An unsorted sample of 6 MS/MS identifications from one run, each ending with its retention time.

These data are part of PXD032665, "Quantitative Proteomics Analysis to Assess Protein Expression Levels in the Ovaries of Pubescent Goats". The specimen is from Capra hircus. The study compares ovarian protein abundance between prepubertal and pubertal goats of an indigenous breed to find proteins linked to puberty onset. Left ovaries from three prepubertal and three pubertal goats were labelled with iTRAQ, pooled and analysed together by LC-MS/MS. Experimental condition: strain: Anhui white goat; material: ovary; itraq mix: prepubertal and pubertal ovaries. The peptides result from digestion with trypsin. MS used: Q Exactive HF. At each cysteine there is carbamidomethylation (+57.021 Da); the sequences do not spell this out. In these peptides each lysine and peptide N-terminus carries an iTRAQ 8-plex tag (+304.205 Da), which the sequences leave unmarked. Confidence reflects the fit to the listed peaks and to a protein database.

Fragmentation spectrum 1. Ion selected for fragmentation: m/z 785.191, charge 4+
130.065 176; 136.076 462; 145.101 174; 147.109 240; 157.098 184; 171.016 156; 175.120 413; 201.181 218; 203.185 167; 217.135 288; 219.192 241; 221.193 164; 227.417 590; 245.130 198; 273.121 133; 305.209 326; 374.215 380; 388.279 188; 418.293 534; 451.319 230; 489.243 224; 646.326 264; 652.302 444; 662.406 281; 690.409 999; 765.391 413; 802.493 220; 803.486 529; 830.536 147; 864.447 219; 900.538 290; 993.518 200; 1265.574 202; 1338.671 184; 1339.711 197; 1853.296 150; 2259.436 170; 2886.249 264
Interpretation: LSGQLPSPSKPVPFTEVLYN(deam)AQR
ID confidence: 0.98
Interpreted peaks: {"imm. Y": 136.076, "y1": 175.120, "internal-PF-CO": 217.135, "internal-PF": 245.130, "internal-SGQ": 273.121, "y3": 374.215, "b1": 418.293, "y4": 489.243, "y5": 652.302, "b4": 690.409, "y6": 765.391, "b10++": 802.493, "b5": 803.486, "y7": 864.447, "b6": 900.538, "y8": 993.518, "y11": 1338.671}
RT (min): 53.1

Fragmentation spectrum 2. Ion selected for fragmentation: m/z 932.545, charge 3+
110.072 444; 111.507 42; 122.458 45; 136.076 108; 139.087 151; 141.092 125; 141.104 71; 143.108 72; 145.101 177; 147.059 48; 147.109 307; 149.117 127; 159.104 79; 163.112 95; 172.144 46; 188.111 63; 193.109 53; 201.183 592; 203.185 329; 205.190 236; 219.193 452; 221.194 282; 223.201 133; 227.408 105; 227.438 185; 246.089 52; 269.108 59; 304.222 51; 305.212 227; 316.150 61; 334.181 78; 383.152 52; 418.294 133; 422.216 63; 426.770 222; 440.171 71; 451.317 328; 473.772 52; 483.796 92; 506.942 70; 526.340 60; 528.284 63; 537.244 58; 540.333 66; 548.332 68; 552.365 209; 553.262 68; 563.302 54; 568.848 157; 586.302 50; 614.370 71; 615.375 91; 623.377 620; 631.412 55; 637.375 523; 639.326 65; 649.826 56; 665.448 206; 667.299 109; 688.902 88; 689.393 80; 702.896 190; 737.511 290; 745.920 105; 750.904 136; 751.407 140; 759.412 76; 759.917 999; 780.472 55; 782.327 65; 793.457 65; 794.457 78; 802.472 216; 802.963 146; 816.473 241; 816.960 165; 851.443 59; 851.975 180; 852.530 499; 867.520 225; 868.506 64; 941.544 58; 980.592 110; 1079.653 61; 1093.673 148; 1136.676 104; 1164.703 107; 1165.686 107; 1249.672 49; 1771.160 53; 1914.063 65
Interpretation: KN(deam)GGLGHMNIALLSDLTK
ID confidence: 0.99
Interpreted peaks: {"imm. H": 110.072, "internal-MN": 246.089, "internal-HM": 269.108, "whole tag": 305.212, "internal-LSD": 316.150, "internal-HMN": 383.152, "b2++": 426.770, "internal-GHMN": 440.171, "y1": 451.317, "b4++": 483.796, "b5++": 540.333, "y2": 552.365, "b6++": 568.848, "b7++": 637.375, "y3": 665.448, "b8++": 702.896, "b1": 737.511, "b9-H2O++": 750.904, "b9-NH3++": 751.407, "b9++": 759.917, "y4": 780.472, "b10++": 816.473, "b11++": 851.975, "b2": 852.530, "y5": 867.520, "y6": 980.592, "b5": 1079.653, "y7": 1093.673, "b6": 1136.676, "y8": 1164.703}
RT (min): 49.4

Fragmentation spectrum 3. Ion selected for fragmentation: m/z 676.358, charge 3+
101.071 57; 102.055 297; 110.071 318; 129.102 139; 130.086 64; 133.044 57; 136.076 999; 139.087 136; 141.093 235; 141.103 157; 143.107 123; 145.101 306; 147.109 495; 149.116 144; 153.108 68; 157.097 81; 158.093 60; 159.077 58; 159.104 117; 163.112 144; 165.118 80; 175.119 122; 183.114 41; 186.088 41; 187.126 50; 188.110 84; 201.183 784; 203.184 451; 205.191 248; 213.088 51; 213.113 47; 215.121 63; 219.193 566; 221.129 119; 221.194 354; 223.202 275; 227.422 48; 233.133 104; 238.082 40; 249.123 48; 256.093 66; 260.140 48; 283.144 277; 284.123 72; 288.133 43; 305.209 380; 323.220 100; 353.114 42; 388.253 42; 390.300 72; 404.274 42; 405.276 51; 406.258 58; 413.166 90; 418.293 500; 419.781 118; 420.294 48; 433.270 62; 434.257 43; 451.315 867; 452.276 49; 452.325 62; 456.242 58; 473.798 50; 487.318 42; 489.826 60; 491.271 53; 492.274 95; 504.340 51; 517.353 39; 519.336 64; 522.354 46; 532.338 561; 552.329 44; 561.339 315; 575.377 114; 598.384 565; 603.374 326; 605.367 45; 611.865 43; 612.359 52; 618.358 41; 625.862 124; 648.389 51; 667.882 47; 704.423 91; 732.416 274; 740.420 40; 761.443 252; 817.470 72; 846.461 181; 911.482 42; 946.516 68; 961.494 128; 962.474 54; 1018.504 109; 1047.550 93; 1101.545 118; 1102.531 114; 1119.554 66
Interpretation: LNAENN(deam)GTFYFK
ID confidence: 0.99
Interpreted peaks: {"imm. E": 102.055, "imm. Y": 136.076, "whole tag": 305.209, "a1": 390.300, "b1": 418.293, "y1": 451.315, "a2": 504.340, "b2": 532.338, "a3": 575.377, "y2": 598.384, "b3": 603.374, "a4": 704.423, "b4": 732.416, "y3": 761.443, "b5": 846.461, "b6": 961.494, "b7": 1018.504, "b8-H2O": 1101.545, "b8-NH3": 1102.531, "b8": 1119.554}
RT (min): 44.6

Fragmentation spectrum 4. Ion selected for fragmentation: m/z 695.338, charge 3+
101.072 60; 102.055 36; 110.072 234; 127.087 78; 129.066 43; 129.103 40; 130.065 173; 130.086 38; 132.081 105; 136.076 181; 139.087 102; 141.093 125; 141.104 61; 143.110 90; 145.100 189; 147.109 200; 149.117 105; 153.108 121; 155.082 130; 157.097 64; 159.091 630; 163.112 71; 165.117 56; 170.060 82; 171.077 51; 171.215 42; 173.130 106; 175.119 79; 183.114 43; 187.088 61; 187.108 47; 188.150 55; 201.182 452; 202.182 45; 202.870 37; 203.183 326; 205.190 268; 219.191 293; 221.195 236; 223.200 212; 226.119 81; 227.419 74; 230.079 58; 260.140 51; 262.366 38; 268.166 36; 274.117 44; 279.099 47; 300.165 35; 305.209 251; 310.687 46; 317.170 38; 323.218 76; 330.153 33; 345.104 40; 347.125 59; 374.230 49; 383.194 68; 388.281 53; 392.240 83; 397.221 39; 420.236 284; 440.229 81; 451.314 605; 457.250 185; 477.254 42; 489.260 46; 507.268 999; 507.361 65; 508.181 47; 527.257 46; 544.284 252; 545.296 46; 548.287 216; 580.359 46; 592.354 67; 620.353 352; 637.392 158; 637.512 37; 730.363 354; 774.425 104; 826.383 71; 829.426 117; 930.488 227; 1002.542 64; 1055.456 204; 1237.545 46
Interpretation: N(deam)QYDNDVTVWSPQGR
ID confidence: 0.99
Interpreted peaks: {"imm. Q": 101.072, "imm. Y": 136.076, "imm. W": 159.091, "y1": 175.119, "internal-DND": 345.104, "a1": 392.240, "b1": 420.236, "y4-NH3": 440.229, "y4": 457.250, "y5-NH3": 527.257, "y5": 544.284, "b2": 548.287, "y6": 730.363, "b4": 826.383, "y7": 829.426, "y8": 930.488, "b6": 1055.456, "b8-H2O": 1237.545}
RT (min): 39.2

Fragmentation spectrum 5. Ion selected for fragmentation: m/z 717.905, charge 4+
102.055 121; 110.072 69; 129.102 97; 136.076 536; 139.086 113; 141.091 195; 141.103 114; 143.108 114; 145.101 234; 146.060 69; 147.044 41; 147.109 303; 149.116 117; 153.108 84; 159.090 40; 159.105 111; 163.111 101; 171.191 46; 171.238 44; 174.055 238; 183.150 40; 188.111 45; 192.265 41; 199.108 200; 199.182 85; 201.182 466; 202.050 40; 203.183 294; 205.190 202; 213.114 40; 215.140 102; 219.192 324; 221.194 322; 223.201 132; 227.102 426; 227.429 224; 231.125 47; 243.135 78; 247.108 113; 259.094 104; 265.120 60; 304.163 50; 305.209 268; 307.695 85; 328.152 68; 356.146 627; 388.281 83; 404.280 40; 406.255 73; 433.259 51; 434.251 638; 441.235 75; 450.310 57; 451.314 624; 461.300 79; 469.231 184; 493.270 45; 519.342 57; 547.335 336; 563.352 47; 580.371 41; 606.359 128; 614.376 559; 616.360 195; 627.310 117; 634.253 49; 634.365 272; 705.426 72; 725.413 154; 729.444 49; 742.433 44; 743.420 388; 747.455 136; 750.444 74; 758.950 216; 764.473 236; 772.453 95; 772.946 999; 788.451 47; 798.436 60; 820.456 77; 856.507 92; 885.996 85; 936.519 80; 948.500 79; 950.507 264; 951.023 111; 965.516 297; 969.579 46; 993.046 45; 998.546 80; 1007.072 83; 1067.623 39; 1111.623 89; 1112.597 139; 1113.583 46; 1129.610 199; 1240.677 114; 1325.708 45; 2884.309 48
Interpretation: EISLW(diox)FKPEELIEYK
ID confidence: 0.90
Interpreted peaks: {"imm. E": 102.055, "imm. Y": 136.076, "imm. W": 159.090, "whole tag": 305.209, "y2++": 307.695, "internal-PEE": 356.146, "a1": 406.255, "b1": 434.251, "y1": 451.314, "a2": 519.342, "b2": 547.335, "y2": 614.376, "b3-H2O": 616.360, "b3": 634.365, "y3-H2O": 725.413, "b4-H2O": 729.444, "y3": 743.420, "b4": 747.455, "b7++": 772.946, "internal-W(diox)FK": 798.436, "y4": 856.507, "b9++": 885.996, "b10++": 950.507, "b5": 965.516, "y5": 969.579, "b11-NH3++": 998.546, "b11++": 1007.072, "b6": 1112.597}
RT (min): 56.5

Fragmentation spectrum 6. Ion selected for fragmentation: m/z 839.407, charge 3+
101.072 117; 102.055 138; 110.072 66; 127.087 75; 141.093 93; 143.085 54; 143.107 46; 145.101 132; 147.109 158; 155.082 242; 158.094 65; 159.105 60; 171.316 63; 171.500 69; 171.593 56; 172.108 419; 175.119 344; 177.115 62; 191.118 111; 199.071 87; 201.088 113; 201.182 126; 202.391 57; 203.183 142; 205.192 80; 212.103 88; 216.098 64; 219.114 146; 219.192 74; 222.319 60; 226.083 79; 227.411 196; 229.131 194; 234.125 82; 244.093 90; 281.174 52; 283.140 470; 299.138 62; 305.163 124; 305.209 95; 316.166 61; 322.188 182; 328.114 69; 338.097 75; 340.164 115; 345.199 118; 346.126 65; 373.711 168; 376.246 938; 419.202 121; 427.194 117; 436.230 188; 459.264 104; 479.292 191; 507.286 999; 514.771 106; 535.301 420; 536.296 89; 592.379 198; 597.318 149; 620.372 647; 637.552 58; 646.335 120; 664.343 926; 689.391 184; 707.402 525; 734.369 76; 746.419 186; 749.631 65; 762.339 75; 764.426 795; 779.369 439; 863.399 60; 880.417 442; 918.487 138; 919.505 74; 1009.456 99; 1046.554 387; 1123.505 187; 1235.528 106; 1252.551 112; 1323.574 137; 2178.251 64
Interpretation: AMLSGPGQFAENETN(deam)EVNFR
ID confidence: 0.99
Interpreted peaks: {"imm. Q": 101.072, "imm. E": 102.055, "internal-GP-CO": 127.087, "internal-GP": 155.082, "y1-NH3": 158.094, "y1": 175.119, "internal-FA-CO": 191.118, "internal-AE": 201.088, "internal-GPG": 212.103, "internal-EN-CO": 216.098, "internal-FA": 219.114, "internal-EN-H2O": 226.083, "internal-EN": 244.093, "internal-PGQ": 283.140, "y2-NH3": 305.163, "y2": 322.188, "internal-ETN(deam)-H2O": 328.114, "internal-ETN(deam)": 346.126, "b1": 376.246, "y3-NH3": 419.202, "y3": 436.230, "a2": 479.292, "b2": 507.286, "y4": 535.301, "a3": 592.379, "b3": 620.372, "y5-H2O": 646.335, "y5": 664.343, "b4-H2O": 689.391, "b4": 707.402, "b5-H2O": 746.419, "y6-NH3": 762.339, "b5": 764.426, "y6": 779.369, "y7-NH3": 863.399, "y7": 880.417, "b7": 918.487, "y8": 1009.456, "b8": 1046.554, "y9": 1123.505, "y10-NH3": 1235.528, "y10": 1252.551, "y11": 1323.574}
RT (min): 45.9